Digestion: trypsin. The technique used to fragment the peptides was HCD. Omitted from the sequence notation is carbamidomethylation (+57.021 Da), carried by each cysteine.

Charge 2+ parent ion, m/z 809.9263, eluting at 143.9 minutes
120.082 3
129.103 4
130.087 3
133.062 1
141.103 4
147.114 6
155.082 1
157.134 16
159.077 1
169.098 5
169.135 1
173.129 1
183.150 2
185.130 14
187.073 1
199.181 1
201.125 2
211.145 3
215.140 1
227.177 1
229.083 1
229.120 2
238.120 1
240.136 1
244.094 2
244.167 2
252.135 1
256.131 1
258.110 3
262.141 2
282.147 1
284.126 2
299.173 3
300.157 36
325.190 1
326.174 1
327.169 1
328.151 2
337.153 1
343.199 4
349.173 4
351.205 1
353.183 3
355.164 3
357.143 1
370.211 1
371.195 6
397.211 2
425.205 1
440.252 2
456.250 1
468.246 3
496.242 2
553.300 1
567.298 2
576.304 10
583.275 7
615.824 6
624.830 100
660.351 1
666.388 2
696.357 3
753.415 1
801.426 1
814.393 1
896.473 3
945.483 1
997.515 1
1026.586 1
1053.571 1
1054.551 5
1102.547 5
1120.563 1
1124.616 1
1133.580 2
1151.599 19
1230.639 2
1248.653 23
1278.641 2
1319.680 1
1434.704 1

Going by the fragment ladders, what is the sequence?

The uncharged mass of the precursor at m/z 809.9263 (2+) is 1617.838 Da.

y ladder as read from the C-terminus, with water plus a proton (19.018) as the base:
y1 147.114: +128.096 = K
y2 262.141: +115.027 = D
y3 349.173: +87.032 = S
y4 496.242: +147.069 = F
y5 583.275: +87.033 = S
y6 696.357: +113.082 = L/I
y8 896.473: +200.116 = a gap, perhaps L/I + S, or T + V
y9 997.515: +101.042 = T
y10 1054.551: +57.036 = G
y11 1151.599: +97.048 = P
y12 1248.653: +97.054 = P
y13 1319.680: +71.027 = A
y14 1434.704: +115.024 = possibly D
What is left from the last y ion to MH+: 184.14 = an unassigned stretch

b series, reading in from the N-terminus, initial value a proton (1.007):
b2 185.130: +184.123 = a gap, perhaps A + L/I
b3 300.157: +115.027 = possibly D
b4 371.195: +71.038 = A
b5 468.246: +97.051 = P

These singly charged ions give only part of the sequence: [gap 184.123][gap 115.027]APPGT[gap 200.116]LSFSDK. Mass does not tell L from I, so L stands for either.

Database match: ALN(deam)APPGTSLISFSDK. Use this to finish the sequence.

184.123 = AL (calculated 184.121)
115.027 = N(deam) (calculated 115.027)
200.116 = SL (calculated 200.116)
Peptide mass: 1617.825 Da (calculated).

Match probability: 99%
Fragment annotation:
147.114	y1+
262.141	y2+
349.173	y3+
496.242	y4+
583.275	y5+
696.357	y6+
896.473	y8+
997.515	y9+
1054.551	y10+
1151.599	y11+
576.304	y11++
1248.653	y12+
624.830	y12++
1319.680	y13+
660.351	y13++
1434.704	y14+
185.130	b2+
300.157	b3+
371.195	b4+
468.246	b5+
129.103	y1-H2O+
130.087	y1-NH3+
1133.580	y11-H2O+
567.298	y11-H2O++
1230.639	y12-H2O+
615.824	y12-H2O++
282.147	b3-H2O+
353.183	b4-H2O+
157.134	a2+
343.199	a4+
440.252	a5+
141.103	int AP-CO
155.082	int PG
159.077	int GT
169.098	int AP
173.129	int SL-CO
187.073	int N(deam)A
199.181	int LI-CO
201.125	int SL
227.177	int LI
229.120	int LN(deam)
238.120	int PGT-H2O
252.135	int PPG
256.131	int PGT
284.126	int N(deam)AP
397.211	int LN(deam)AP
456.250	int PGTSL
553.300	int PPGTSL
120.082	immonium F